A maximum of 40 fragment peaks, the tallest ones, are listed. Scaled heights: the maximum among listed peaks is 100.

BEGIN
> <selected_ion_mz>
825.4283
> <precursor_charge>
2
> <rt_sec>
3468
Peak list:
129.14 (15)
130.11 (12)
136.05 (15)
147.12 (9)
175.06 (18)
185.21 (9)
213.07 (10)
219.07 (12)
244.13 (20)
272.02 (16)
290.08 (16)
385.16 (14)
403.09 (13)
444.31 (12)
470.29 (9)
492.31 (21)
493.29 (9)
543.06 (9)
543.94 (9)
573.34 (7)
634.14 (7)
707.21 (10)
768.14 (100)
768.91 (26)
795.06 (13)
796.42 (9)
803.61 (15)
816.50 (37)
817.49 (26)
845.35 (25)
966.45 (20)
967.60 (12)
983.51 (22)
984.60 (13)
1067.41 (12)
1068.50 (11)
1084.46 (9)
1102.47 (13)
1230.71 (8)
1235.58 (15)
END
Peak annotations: [(444.31, "y3"), (573.34, "y4"), (983.51, "y8"), (492.31, "y8^2"), (1084.46, "y9"), (543.06, "y9^2"), (768.14, "y13^2"), (290.08, "b3"), (403.09, "b4"), (966.45, "y8-17"), (272.02, "b3-18"), (385.16, "b4-18"), (175.06, "y1 or a2"), (816.50, "parent-18^2"), (136.05, "imm. Y"), (967.60, "y8-17 M+1"), (984.60, "y8 M+1")]
Peptide: DSSLYTPALEELRR [confident, 99%]
Chemical formula: C71H116N20O25
Theoretical neutral mass: 1648.8420 Da
Precursor mass error: -0.0 ppm
Intensity explained: 54%
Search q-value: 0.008

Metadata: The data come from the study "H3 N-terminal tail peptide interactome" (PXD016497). Species of origin: Xenopus laevis. Recorded for this sample: material: egg extract; extract: biotinylated H3.3 N-terminal tail peptide pull-down, streptavidin beads. Enzyme: trypsin. MS/MS on Orbitrap Fusion, fragmentation by HCD. MS2 resolution: low (0.5 m/z tolerance).